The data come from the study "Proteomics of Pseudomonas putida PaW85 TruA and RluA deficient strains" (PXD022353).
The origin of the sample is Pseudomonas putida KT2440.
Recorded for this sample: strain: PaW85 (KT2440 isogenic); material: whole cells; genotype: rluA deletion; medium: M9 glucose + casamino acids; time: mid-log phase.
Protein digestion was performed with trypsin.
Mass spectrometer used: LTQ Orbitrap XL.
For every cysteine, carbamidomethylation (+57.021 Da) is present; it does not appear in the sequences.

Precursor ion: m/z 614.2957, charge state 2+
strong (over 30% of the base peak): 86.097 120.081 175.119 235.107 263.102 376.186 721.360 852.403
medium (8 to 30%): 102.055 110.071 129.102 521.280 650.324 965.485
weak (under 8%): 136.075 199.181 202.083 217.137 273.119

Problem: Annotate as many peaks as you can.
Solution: y1 +R (175.119), y4 +QAF (521.280), y5 +E (650.324), y6 +A (721.360), y7 +M (852.403), y8 +L (965.485), b2 +DF (263.102), b3 +L (376.186), a2 (235.107), imm(L/I) (86.097), imm(E) (102.055), imm(F) (120.081)

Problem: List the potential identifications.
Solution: {"DFLMAEQAFR": "85%", "DFIMAEQAFR": "15%"}
The sequence fits with Ile and with Leu.